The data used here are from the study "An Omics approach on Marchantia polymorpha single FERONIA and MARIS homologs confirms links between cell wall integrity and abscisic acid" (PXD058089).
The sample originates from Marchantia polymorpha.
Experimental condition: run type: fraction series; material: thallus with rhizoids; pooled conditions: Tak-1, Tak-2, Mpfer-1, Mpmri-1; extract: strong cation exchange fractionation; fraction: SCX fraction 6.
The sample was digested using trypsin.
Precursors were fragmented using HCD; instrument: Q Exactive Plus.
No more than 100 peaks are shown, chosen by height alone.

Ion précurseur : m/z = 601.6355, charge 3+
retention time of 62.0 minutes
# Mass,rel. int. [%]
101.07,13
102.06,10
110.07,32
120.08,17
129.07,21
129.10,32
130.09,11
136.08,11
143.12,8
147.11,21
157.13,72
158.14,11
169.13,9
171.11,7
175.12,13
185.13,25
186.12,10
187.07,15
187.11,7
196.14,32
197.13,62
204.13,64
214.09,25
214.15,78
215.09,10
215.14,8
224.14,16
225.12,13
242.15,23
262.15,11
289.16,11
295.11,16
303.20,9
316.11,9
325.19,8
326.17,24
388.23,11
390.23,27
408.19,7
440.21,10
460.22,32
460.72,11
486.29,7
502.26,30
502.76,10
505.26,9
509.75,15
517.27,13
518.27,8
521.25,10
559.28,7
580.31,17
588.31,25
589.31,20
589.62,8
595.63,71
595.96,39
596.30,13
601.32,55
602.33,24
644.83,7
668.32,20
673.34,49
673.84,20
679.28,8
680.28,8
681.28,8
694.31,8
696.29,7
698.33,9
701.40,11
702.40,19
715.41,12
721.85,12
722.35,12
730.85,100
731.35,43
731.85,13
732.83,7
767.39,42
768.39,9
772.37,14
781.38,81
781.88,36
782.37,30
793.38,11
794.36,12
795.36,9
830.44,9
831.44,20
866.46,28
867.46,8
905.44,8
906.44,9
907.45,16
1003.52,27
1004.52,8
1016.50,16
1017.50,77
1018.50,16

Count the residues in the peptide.
The peptide has 17 residues.

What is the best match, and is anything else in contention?
QITN(+0.98)GEGVHVVYDSVGK
Est. probability: 99%

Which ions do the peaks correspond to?
a1: 101.07
immonium E: 102.06
immonium H: 110.07
y1-H2O: 129.10
y1-NH3: 130.09
immonium Y: 136.08
y1: 147.11
y2-H2O: 186.12
int. GE: 187.07
y2-NH3: 187.11
int. IT-H2O: 197.13
y2: 204.13
a2: 214.15
int. IT: 215.14
b2-H2O: 224.14
b2-NH3: 225.12
b2: 242.15
y3: 303.20
b3-H2O: 325.19
b3-NH3: 326.17
y4: 390.23
b4-H2O: 440.21
b9-H2O²⁺: 460.22
b9-H2O²⁺ M+1: 460.72
y9²⁺: 502.26
y9²⁺ M+1: 502.76
y5: 505.26
b10-H2O²⁺: 509.75
y15³⁺: 521.25
b11-H2O²⁺: 559.28
y11²⁺: 580.31
p-H2O³⁺: 595.63
p-H2O³⁺ M+1: 595.96
p-H2O³⁺ M+2: 596.30
y12²⁺: 644.83
y6: 668.32
y13²⁺: 673.34
y13²⁺ M+1: 673.84
b13-H2O²⁺: 698.33
y14-H2O²⁺: 721.85
y14-H2O²⁺ M+1: 722.35
y14²⁺: 730.85
y14²⁺ M+1: 731.35
y14²⁺ M+2: 731.85
y7: 767.39
y7 M+1: 768.39
y15-H2O²⁺: 772.37
y15²⁺: 781.38
y15²⁺ M+1: 781.88
y15²⁺ M+2: 782.37
y8: 866.46
y8 M+1: 867.46
y9: 1003.52
y9 M+1: 1004.52